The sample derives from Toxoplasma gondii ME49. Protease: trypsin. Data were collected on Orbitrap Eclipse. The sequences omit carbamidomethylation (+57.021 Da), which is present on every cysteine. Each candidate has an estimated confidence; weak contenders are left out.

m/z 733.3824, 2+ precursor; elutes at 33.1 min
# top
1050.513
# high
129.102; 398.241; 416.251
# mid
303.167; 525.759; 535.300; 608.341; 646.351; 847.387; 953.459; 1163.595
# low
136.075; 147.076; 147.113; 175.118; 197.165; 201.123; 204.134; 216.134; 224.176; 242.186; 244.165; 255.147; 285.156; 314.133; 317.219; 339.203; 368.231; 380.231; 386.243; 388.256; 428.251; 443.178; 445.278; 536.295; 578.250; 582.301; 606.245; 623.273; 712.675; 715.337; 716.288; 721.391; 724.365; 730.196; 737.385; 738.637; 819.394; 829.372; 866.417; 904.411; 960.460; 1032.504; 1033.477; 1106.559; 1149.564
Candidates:
1. SSKLPSEEYQLGK (99%)
Modifications: none
Formula: C64H104N16O23
Monoisotopic mass: 1464.7460 Da
Matched intensity: 82%
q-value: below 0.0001
Protein's organism: Toxoplasma gondii
Precursor neutral mass: 1464.750 Da
Stretches of unproven order: S6-E7
Peak annotations:
mz,ion
1050.513,y9
416.251,b4
129.102,y1-18
398.241,b4-18
1163.595,y10
303.167,b3
953.459,y8
608.341,y5
646.351,y11^2+
525.759,y9^2+
204.134,y2
285.156,b3-18
388.256,a4
1032.504,y9-18
317.219,y3
216.134,internal SK
737.385,y6
606.245,internal PSEEY
582.301,y10^2+
147.113,y1
445.278,y4
428.251,y4-17
443.178,internal PSEE
314.133,internal PSE
1033.477,y9-17
242.186,internal KL
136.075,Imm-Y
147.076,a2